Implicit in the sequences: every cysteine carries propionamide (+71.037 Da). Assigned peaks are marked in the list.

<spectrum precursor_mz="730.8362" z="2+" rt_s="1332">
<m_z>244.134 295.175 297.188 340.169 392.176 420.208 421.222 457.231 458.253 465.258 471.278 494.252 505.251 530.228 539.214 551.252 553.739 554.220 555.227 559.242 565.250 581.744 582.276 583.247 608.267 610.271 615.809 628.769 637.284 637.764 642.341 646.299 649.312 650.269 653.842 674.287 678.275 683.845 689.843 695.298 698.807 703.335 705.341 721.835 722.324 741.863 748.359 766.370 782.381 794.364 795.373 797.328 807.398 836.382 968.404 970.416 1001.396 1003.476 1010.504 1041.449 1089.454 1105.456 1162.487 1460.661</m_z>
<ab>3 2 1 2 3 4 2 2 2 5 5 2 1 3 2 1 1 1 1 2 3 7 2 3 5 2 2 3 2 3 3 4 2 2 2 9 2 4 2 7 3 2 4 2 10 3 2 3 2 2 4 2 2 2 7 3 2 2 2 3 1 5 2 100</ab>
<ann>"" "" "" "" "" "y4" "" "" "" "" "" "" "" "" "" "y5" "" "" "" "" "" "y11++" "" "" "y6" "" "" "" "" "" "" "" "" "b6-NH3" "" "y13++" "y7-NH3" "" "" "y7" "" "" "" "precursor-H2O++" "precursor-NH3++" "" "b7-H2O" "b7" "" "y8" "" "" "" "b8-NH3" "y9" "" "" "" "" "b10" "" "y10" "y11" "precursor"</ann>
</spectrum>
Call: IGQGHCVSGMGMGR
Confidence: 99%
Modifications: only the fixed ones; Molecular formula: C57H97N21O18S3; Precursor error: +6.6 ppm; Share of listed intensity explained: 61%; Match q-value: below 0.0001; Organism: Homo sapiens; Residues the ladder does not order: G2-Q3, G11-R14

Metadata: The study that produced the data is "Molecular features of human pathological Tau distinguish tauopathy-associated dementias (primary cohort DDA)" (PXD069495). Species of origin: Homo sapiens. Enzyme: trypsin. Which instrument? timsTOF Pro.